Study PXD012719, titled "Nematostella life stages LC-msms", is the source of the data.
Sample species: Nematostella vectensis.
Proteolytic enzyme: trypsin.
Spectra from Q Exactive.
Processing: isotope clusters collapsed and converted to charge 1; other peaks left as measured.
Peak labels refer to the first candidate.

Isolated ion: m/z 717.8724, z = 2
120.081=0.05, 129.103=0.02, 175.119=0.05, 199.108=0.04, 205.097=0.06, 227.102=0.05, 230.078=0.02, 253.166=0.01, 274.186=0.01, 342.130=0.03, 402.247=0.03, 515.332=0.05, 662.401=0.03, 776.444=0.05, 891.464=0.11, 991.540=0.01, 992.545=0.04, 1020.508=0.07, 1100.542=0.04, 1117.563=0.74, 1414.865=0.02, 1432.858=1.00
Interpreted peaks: [(175.119, "y1"), (274.186, "y2"), (402.247, "y3"), (515.332, "y4"), (662.401, "y5"), (776.444, "y6"), (891.464, "y7"), (1020.508, "y8"), (1117.563, "y9"), (205.097, "b2"), (1100.542, "y9-17"), (199.108, "internal PE-28"), (227.102, "internal PE"), (230.078, "internal DN"), (342.130, "internal PED"), (120.081, "imm. F")]
Best match: FGIPEDNFIQVR
Assignment confidence: 99%
Alternatives: n/a
Modified residues: none
Elemental formula: C66H99N17O19
Specificity: one end was not made by the enzyme
Order not shown by the fragments: F1-G2